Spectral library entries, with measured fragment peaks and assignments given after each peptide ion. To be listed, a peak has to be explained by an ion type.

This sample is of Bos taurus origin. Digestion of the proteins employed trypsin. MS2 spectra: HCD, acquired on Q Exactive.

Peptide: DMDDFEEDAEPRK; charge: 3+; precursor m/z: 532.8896
147.113, 34 "y1"
219.080, 100 "a2"
247.075, 21 "b2"
400.267, 60 "y3"
478.226, 14 "y8-18^2+"
487.233, 14 "y8^2+"
529.306, 17 "y4"
560.769, 32 "y9^2+"
600.348, 31 "y5"
618.283, 21 "y10^2+"
675.796, 54 "y11^2+"
715.375, 33 "y6"
844.418, 49 "y7"
973.463, 30 "y8"
Probability: 0.99

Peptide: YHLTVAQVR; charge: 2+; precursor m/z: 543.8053
175.119, 13 "y1"
251.150, 7 "internal HL"
273.133, 16 "a2"
301.129, 77 "b2"
414.213, 22 "b3"
453.267, 6 "y8-18^2+"
462.274, 26 "y8^2+"
473.282, 8 "y4"
572.351, 13 "y5"
673.398, 59 "y6"
786.482, 100 "y7"
Probability: 0.99

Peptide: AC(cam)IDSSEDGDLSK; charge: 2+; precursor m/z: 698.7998
147.113, 11 "y1"
204.080, 19 "a2"
232.075, 100 "b2"
234.144, 8 "y2"
347.229, 8 "y3"
519.267, 23 "y5"
634.300, 17 "y6"
763.344, 8 "y7"
850.379, 19 "y8"
937.401, 30 "y9"
1034.430, 8 "y10-18"
1052.439, 73 "y10"
1165.513, 51 "y11"
Probability: 0.99

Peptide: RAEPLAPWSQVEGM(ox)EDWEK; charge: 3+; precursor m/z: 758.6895
147.113, 8 "y1"
159.092, 16 "imm(W)"
216.098, 7 "internal SQ"
284.139, 15 "internal PW"
368.210, 6 "b7^2+"
462.233, 6 "y3"
499.230, 10 "internal PWSQ"
567.327, 13 "b5"
577.259, 7 "y4"
610.365, 9 "a6"
638.362, 100 "b6"
910.351, 20 "y7"
921.499, 16 "b8"
1008.514, 6 "b9"
1021.398, 6 "y8-18"
1039.405, 35 "y8"
1136.588, 13 "b10"
1138.460, 12 "y9"
Probability: 0.99